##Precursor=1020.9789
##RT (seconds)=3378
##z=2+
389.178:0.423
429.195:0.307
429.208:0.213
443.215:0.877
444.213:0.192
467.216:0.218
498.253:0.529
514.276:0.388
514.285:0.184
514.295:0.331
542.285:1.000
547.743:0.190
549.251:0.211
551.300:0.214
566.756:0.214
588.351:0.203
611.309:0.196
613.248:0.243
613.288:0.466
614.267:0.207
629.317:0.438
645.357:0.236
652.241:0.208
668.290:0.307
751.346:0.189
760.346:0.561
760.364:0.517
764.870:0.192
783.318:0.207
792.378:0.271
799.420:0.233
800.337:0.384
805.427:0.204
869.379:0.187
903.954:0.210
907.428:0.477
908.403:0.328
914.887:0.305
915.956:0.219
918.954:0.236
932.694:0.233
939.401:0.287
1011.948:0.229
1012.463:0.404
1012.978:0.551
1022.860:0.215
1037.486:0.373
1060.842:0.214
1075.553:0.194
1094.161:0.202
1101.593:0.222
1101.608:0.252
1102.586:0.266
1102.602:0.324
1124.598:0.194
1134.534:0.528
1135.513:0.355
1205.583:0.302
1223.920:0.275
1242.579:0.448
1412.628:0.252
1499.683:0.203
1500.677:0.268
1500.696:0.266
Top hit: LVDDVSYNDIFFDTYSK
Conf.: very high, 99%
Runners-up: none in contention
Modifications: none | Formula: C94H133N19O32 | Theoretical neutral mass: 2039.9364 Da | Matched intensity: 38% | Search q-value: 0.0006 | Protein: AAA+ ATPase domain-containing protein (NEF87_004165, A0ABY6HWJ9) | Location: 353-369 | Species: Candidatus Lokiarchaeum | Order not fixed by the main ion series: L1-V2, D9-I10, T14-K17
Peak identities: b4 at 443.215, y4 at 498.253, a5 at 514.285, b5 at 542.285, b6-H2O at 611.309, y5 at 613.288, b6 at 629.317, y6 at 760.346, b7 at 792.378, y7 at 907.428, y15²⁺ at 914.887, precursor-NH3²⁺ at 1012.463, b10 at 1134.534, y9 at 1135.513, y11 at 1412.628, y12 at 1499.683, y12 iso1 at 1500.677, y12 iso1 at 1500.696

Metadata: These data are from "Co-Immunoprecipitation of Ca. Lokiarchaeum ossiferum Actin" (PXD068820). Organism of origin: Candidatus Lokiarchaeum ossiferum. Sample details: material: formaldehyde-crosslinked cell lysate; treatment: IgG beads (control); extract: immunoprecipitation, on-bead digest. Digest: trypsin. Spectra from timsTOF HT.